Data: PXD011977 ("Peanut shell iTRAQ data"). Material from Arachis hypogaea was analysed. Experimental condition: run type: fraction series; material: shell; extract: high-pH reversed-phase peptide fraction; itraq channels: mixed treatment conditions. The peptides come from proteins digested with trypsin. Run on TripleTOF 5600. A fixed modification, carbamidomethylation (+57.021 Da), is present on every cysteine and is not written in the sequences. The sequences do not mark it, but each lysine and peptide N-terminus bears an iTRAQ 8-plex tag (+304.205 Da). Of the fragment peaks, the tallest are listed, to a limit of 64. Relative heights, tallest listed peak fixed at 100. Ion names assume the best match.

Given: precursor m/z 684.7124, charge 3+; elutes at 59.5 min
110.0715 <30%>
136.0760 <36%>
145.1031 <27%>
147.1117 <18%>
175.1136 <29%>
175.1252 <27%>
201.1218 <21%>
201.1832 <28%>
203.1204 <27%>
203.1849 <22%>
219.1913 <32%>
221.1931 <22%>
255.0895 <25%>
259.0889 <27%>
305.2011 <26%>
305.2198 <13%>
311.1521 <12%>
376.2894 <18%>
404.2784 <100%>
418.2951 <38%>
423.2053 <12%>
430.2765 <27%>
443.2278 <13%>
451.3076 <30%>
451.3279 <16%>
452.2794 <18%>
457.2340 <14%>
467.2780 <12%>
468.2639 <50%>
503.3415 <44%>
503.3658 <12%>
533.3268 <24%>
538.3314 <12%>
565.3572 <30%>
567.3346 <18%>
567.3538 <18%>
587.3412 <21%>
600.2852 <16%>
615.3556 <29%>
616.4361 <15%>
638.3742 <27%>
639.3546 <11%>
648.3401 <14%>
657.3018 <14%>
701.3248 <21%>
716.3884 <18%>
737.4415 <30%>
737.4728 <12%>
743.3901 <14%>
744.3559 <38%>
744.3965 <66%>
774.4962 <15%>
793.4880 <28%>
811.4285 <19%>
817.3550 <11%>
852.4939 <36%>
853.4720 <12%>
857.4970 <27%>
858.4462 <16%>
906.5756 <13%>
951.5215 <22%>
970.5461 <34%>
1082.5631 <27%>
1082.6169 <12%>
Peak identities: 110.0715 [imm(H)] | 136.0760 [imm(Y)] | 430.2765 [y4] | 567.3346 [y5] | 587.3412 [a2] | 615.3556 [b2] | 638.3742 [y6] | 716.3884 [a3] | 737.4415 [y7] | 744.3965 [b3] | 951.5215 [y9] | 970.5461 [b5] | 1082.5631 [y10]
Possible peptides: {"YFEIIMVDVAHAAIR": "secure"}
Calculated mass: 2051.1181 Da; Mass error: -1.3 ppm; Matched intensity: 25%; Bond coverage: 8 of 14; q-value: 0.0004; Observed mass: 2051.115 Da; Residues the ladder does not order: Y1-F2, V7-D8, A12-R15